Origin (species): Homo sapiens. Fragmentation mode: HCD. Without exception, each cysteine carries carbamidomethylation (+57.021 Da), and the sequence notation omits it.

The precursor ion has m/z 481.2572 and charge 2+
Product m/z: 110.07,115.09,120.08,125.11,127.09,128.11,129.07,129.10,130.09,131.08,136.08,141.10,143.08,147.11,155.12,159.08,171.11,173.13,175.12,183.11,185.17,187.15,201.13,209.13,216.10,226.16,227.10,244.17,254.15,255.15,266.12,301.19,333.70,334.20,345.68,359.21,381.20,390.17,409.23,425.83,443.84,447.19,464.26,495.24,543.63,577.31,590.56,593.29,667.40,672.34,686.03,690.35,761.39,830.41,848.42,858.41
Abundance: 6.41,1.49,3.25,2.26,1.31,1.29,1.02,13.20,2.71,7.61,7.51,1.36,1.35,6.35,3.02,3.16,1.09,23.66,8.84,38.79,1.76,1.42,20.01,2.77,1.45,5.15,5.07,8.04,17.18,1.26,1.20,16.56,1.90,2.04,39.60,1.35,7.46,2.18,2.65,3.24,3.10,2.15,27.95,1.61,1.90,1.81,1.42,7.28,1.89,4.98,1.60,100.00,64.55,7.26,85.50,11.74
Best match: LSAPEYGPK (high, 99%)
Modified residues: none
Chemical formula: C44H68N10O14
Calculated monoisotopic mass: 960.4916 Da
Mass error: +8.5 ppm
Matched intensity: 87%
Backbone bonds with an ion: 8 of 8
Measured neutral mass: 960.500 Da
Order not fixed by the main ion series: none
Labelled peaks:
  690.35 y6
  848.42 y8
  761.39 y7
  345.68 y6++
  183.11 b2-H2O
  464.26 y4
  173.13 a2
  201.13 b2
  254.15 b3-H2O
  301.19 y3
  129.10 y1-H2O
  244.17 y2
  131.08 int(SA-CO)
  136.08 Imm-Y
  381.20 y7++
  593.29 y5
  830.41 y8-H2O
  147.11 y1
  226.16 y2-H2O
  227.10 int(PE)
  672.34 y6-H2O
  159.08 int(SA)
  130.09 y1-NH3
  390.17 int(PEY)
  447.19 int(PEYG)